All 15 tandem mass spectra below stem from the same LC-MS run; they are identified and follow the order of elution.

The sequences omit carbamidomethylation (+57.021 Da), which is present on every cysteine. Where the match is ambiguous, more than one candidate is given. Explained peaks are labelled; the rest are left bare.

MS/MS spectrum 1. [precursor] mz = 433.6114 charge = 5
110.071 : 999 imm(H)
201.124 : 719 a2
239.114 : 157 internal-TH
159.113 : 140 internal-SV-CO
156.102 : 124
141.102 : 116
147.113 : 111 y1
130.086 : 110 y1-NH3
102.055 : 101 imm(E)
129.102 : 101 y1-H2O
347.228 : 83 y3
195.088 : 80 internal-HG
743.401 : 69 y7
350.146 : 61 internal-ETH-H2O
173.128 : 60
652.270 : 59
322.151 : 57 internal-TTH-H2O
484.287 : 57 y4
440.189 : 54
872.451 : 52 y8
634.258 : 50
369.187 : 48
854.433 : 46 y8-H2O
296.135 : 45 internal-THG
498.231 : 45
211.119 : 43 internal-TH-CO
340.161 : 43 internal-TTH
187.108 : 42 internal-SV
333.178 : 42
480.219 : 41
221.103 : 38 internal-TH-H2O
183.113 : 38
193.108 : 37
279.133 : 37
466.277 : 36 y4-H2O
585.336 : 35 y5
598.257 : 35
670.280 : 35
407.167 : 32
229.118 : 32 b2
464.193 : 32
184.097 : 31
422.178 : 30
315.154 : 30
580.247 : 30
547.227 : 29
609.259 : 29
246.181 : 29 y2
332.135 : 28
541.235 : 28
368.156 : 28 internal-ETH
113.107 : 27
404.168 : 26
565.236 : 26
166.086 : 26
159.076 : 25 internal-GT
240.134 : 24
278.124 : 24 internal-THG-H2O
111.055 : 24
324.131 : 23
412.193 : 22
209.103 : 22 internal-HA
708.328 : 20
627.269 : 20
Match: DIETHGGTSHASVEGTTHTVK (prob. 90%)
Intensity explained: 71%
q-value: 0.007
Neutral mass: 2163.021 Da
Stretches of unproven order: D1-I2, E3-V13, G15-T16

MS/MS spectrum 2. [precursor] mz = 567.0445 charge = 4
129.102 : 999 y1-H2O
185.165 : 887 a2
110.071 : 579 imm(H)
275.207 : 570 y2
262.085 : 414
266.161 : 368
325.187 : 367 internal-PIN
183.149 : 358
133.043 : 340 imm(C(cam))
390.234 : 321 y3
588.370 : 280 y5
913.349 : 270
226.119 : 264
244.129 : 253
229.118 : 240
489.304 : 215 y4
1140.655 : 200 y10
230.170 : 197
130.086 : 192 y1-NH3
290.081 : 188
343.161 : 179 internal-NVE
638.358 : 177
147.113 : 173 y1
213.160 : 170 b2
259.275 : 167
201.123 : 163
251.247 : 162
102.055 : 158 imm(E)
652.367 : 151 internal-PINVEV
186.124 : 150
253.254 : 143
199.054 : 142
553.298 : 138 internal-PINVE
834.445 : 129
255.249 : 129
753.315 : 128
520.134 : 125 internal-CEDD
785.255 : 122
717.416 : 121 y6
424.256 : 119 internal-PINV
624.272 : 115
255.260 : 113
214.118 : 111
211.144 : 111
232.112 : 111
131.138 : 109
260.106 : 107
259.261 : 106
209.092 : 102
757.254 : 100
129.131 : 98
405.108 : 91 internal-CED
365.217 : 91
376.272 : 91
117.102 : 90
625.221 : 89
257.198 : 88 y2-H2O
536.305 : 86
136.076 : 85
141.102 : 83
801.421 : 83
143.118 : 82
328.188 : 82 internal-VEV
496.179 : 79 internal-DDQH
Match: IVCEDDQHKPINVEVVDKK (prob. 90%)
Intensity explained: 52%
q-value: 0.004
Neutral mass: 2264.149 Da
Stretches of unproven order: I1-V2, C3-K9, P10-V13

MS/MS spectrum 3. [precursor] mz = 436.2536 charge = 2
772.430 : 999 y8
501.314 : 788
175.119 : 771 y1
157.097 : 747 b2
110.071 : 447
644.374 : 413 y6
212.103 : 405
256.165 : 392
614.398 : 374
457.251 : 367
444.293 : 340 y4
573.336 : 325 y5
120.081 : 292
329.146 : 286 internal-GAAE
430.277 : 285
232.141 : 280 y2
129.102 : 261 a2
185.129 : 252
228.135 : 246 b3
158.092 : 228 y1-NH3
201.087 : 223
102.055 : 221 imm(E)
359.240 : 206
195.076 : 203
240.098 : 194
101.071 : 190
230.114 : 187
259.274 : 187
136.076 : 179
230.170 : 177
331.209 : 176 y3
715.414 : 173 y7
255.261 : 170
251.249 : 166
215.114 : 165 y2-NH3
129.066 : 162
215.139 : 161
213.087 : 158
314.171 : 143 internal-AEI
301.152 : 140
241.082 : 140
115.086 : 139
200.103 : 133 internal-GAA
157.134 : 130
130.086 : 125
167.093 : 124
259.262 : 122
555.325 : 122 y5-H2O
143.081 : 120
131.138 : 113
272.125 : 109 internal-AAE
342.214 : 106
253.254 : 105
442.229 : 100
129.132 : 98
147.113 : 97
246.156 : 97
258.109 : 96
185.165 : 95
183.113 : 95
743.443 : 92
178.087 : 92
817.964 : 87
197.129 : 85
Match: VGAAEIVGR (prob. 99%)
Intensity explained: 42%
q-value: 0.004
Neutral mass: 870.493 Da
Stretches of unproven order: none

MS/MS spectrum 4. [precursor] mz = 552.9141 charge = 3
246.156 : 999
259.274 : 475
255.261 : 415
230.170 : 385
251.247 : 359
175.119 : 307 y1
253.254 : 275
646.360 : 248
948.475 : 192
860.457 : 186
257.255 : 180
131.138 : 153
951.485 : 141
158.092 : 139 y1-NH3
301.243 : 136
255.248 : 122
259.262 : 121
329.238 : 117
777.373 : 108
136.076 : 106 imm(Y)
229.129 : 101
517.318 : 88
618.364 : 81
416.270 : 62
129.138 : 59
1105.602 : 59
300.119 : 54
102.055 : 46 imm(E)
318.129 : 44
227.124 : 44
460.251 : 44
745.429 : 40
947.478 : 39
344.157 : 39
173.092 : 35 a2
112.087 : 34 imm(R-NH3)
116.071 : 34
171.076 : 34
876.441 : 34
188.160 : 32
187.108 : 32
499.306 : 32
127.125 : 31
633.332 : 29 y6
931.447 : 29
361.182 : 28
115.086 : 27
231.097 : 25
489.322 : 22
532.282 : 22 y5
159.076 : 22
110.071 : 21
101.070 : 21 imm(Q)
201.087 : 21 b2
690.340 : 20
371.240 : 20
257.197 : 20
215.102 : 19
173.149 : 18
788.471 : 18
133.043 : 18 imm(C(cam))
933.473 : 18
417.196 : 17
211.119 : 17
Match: AECTAEQAYTATQGR (prob. 90%)
Intensity explained: 12%
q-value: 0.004
Neutral mass: 1655.720 Da
Stretches of unproven order: A1-E2, C3-Y9, A11-G14

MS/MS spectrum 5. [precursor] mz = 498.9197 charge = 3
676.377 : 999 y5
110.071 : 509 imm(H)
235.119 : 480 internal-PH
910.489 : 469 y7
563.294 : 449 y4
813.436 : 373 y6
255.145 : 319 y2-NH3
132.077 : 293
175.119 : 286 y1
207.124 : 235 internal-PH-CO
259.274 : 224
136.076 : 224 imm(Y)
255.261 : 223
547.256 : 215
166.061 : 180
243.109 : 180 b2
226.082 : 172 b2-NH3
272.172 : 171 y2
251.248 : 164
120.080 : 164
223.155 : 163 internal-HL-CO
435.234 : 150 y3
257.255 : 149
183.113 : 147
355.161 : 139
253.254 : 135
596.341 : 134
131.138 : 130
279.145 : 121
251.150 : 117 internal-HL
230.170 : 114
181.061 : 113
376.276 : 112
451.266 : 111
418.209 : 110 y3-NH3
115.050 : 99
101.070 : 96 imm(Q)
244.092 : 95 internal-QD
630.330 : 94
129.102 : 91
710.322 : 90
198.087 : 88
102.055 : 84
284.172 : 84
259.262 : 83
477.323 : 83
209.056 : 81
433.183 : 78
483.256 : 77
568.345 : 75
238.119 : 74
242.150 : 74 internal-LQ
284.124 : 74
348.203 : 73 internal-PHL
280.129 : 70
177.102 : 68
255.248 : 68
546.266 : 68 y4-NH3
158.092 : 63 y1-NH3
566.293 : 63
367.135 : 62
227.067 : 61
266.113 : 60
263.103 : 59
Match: NQVQDPHLQYPR (prob. 99%)
Intensity explained: 56%
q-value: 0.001
Neutral mass: 1493.737 Da
Stretches of unproven order: N1-Q2, V3-D5

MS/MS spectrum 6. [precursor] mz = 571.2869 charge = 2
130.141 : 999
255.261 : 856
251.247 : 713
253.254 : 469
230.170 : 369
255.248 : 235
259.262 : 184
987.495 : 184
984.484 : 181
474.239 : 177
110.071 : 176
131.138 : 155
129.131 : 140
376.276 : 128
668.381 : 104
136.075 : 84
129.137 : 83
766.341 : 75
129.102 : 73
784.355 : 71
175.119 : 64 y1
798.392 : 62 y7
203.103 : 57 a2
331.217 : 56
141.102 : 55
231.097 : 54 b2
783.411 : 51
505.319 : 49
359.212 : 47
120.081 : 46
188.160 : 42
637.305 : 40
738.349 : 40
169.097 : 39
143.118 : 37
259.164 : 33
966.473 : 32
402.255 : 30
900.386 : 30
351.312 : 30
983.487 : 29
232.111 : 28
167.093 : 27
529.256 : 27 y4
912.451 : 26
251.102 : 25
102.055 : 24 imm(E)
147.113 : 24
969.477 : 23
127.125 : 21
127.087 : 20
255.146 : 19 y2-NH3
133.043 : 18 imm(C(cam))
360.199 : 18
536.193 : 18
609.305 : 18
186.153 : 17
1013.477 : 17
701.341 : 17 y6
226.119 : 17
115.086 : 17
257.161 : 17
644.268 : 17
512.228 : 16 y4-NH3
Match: TEIPATPCPR (prob. 90%)
Intensity explained: 5%
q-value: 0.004
Neutral mass: 1140.559 Da
Stretches of unproven order: T1-E2, A5-T6, P7-P9

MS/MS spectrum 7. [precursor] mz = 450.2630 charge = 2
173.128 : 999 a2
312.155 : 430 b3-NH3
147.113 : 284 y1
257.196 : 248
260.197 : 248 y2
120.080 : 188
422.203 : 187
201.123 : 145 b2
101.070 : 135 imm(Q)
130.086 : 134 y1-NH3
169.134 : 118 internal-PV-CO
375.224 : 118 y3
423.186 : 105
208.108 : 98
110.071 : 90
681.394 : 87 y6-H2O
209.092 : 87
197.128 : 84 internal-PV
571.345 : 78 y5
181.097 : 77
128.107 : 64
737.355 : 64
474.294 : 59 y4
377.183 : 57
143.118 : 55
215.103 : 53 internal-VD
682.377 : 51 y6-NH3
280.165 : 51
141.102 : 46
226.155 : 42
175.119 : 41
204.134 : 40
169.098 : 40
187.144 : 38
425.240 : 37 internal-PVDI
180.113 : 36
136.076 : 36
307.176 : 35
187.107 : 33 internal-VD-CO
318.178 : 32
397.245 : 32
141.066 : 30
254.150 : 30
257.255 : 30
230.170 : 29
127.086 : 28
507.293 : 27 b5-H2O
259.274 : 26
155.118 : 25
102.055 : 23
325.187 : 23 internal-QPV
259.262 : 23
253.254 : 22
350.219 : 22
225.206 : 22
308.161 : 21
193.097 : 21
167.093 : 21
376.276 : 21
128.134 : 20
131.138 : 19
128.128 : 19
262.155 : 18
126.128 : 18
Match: SIQPVDIK (prob. 99%)
Intensity explained: 58%
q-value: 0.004
Neutral mass: 898.511 Da
Stretches of unproven order: S1-I2

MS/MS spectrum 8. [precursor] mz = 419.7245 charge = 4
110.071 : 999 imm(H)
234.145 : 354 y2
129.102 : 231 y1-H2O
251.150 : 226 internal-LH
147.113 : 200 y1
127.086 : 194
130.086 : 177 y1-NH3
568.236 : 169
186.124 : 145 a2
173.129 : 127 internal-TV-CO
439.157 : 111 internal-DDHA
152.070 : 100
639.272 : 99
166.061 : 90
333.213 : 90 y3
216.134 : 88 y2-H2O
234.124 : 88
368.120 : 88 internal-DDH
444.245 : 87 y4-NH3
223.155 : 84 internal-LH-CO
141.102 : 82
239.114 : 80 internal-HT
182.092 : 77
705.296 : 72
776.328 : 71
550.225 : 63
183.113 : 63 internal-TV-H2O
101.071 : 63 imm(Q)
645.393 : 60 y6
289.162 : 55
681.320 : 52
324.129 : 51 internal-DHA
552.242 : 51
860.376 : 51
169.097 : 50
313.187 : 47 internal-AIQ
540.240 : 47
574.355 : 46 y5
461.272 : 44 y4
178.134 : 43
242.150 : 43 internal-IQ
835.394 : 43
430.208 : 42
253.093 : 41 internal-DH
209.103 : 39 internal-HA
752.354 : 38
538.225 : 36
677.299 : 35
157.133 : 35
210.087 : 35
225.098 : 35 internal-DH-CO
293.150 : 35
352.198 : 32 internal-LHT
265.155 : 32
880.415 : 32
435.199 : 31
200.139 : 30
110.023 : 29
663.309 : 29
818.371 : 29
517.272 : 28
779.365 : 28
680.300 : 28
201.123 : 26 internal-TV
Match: NVLHTVDDHAIQVSK (prob. 90%)
Intensity explained: 64%
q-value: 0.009
Neutral mass: 1674.869 Da
Stretches of unproven order: N1-H9

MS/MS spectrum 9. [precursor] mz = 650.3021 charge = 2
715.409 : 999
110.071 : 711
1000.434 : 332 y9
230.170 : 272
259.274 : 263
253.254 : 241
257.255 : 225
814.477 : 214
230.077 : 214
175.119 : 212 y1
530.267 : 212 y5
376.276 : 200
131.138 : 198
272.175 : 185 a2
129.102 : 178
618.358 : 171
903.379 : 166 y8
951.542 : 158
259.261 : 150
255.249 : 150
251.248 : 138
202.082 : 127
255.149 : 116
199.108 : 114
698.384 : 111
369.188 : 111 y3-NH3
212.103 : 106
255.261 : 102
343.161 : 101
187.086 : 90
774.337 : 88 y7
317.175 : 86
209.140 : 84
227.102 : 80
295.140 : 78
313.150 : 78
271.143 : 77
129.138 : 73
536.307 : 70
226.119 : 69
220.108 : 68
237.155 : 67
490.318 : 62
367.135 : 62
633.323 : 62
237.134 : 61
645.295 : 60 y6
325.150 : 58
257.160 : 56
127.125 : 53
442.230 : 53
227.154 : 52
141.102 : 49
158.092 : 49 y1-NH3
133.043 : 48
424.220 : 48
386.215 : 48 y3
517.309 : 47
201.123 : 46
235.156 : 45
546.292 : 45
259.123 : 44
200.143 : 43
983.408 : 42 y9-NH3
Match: WIPEEDGSPNR (prob. 99%)
Intensity explained: 17%
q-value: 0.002
Neutral mass: 1298.590 Da
Stretches of unproven order: W1-I2, G7-S8, P9-N10

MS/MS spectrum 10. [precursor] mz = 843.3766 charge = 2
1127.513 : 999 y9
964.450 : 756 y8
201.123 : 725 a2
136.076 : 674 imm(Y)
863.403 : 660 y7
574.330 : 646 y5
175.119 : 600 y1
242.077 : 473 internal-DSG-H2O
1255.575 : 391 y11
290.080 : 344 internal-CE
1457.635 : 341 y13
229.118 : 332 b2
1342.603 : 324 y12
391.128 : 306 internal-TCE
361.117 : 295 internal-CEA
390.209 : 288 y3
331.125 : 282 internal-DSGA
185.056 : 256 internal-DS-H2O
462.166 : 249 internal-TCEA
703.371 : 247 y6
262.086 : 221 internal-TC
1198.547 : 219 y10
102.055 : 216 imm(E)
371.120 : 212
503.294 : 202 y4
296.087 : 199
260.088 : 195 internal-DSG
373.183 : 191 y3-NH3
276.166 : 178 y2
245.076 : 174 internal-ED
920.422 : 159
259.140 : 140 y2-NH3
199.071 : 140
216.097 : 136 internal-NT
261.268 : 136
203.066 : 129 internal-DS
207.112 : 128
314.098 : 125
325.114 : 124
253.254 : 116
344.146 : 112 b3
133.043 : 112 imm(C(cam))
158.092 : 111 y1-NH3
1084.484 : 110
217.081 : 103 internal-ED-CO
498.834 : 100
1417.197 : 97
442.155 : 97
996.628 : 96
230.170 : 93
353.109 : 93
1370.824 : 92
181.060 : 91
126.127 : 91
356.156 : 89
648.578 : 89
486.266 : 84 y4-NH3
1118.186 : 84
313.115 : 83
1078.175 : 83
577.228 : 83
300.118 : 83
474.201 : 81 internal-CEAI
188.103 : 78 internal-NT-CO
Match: VEDSGAYTCEAINTR (prob. 99%)
Intensity explained: 80%
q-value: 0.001
Neutral mass: 1684.739 Da
Stretches of unproven order: V1-E2

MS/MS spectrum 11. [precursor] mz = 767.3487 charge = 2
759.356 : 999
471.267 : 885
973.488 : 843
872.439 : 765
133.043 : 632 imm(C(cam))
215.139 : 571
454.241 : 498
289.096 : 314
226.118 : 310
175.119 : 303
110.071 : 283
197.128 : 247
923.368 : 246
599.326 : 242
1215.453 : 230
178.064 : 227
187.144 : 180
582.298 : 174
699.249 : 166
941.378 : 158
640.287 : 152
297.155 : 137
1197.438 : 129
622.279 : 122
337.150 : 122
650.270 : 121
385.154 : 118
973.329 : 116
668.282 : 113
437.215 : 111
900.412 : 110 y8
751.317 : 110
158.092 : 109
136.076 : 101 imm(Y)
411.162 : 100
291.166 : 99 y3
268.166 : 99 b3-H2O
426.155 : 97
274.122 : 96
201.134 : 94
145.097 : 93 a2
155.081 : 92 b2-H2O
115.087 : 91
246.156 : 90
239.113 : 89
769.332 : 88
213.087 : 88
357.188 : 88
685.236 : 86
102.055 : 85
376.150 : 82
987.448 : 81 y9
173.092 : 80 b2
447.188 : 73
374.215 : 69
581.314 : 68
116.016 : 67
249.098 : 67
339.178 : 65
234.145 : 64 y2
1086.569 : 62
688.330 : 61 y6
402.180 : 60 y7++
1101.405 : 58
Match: ATLTCSPDYAYGSK (prob. 90%)
Intensity explained: 13%
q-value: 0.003
Neutral mass: 1532.683 Da
Stretches of unproven order: A1-T2, L3-C5, Y9-Y11, S13-K14

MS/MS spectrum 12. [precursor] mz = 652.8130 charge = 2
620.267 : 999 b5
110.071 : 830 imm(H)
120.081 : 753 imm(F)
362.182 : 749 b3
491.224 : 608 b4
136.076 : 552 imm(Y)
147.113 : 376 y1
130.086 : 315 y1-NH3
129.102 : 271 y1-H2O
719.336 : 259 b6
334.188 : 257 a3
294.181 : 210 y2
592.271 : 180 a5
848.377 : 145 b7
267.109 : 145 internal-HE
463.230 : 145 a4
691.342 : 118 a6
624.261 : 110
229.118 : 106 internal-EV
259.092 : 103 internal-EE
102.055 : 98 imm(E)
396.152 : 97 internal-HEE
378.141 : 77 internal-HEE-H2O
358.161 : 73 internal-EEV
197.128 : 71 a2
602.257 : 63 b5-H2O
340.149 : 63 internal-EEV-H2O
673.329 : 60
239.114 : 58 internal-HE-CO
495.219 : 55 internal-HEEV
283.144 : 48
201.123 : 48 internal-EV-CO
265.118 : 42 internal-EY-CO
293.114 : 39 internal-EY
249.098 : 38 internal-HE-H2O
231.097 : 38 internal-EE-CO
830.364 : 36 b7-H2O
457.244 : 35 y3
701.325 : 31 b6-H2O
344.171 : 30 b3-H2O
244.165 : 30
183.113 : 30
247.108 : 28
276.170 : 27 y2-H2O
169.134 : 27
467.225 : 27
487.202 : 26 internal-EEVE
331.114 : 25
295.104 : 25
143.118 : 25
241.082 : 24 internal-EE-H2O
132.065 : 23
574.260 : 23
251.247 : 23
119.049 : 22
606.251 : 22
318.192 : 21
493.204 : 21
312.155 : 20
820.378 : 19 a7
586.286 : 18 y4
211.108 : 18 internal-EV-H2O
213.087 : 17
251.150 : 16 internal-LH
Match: [-17.0265]-QLHEEVEYFK (prob. 99%)
Intensity explained: 93%
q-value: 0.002
Neutral mass: 1303.611 Da
Stretches of unproven order: Q1-H3

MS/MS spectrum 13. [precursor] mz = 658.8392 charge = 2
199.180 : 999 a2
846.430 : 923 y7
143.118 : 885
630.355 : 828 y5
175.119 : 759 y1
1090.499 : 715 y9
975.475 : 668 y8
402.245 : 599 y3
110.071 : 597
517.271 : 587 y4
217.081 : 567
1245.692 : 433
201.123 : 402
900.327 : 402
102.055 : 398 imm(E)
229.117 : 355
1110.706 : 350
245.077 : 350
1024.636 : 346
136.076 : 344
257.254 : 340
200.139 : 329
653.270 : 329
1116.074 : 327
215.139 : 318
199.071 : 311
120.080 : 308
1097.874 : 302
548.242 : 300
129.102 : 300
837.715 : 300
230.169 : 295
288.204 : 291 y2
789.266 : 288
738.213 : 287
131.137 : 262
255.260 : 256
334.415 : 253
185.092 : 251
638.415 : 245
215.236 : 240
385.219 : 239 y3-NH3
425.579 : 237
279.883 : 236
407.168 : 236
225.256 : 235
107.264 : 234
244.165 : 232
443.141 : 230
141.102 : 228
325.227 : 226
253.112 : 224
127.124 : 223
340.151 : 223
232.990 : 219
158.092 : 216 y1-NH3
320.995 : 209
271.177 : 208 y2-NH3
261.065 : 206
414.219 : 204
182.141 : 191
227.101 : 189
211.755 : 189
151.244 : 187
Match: ILDESELDNLR (prob. 99%)
Intensity explained: 33%
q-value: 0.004
Neutral mass: 1315.664 Da
Stretches of unproven order: S5-E6

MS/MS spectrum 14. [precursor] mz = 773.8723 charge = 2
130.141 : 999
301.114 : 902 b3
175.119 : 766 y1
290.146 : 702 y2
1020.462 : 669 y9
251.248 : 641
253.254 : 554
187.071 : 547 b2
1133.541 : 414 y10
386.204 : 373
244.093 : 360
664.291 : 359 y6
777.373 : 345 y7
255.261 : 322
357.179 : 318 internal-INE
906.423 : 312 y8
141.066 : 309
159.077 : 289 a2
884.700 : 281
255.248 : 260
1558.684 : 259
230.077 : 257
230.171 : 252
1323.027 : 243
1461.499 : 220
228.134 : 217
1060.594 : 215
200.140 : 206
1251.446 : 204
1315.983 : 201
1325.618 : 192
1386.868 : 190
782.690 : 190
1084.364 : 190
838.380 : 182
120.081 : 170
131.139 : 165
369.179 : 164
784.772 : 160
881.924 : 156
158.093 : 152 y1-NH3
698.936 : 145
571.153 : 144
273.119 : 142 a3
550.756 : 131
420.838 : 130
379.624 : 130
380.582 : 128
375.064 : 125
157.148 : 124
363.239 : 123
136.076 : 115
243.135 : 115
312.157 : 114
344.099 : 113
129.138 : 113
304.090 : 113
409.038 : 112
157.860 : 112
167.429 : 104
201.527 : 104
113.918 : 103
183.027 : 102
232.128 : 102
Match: ADNIINEIASTDDR (prob. 99%)
Intensity explained: 36%
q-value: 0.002
Neutral mass: 1545.730 Da
Stretches of unproven order: A1-D2, A9-D12

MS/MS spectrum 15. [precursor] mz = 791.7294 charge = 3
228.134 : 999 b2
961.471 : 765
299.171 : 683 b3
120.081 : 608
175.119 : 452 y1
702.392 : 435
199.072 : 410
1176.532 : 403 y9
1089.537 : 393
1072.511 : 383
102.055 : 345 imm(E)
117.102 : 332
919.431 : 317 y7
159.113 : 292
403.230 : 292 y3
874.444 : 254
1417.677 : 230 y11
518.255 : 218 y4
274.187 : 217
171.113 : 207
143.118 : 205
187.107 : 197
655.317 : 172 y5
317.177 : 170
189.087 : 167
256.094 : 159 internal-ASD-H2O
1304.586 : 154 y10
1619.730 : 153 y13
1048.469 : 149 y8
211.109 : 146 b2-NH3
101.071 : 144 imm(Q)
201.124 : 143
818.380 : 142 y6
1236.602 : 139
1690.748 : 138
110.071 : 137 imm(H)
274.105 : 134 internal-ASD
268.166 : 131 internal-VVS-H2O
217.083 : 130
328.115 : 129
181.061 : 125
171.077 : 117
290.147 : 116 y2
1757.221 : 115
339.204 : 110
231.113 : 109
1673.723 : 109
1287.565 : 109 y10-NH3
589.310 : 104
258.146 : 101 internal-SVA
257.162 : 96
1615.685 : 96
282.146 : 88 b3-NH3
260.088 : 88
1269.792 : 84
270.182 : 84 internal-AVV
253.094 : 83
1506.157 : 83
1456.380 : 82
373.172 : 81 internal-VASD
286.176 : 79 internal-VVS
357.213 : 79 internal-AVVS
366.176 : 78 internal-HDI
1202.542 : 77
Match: VQAVVSVASDLQQETYHDIDR (prob. 99%)
Intensity explained: 47%
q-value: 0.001
Neutral mass: 2372.166 Da
Stretches of unproven order: V1-Q2, V4-A8, S9-D10

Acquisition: The analysed material came from Mytilus galloprovincialis. Hemolymph pools centrifuged into hemocytes and serum; urea/thiourea/CHAPS lysis, acetone precipitation, TCEP/IAA, trypsin digestion; TMT-10plex labelling (5 control, 5 infected), high-pH reversed-phase fractionation into 8 fractions; nanoLC-MS/MS on LTQ-Orbitrap Elite. Conditions of this sample: run type: fraction series; material: hemocytes; tmt mix: 5 control and 5 Vibrio splendidus infected pools; fraction: high pH fraction 1. Proteins were proteolysed with trypsin. The mass spectrometer was LTQ Orbitrap Elite.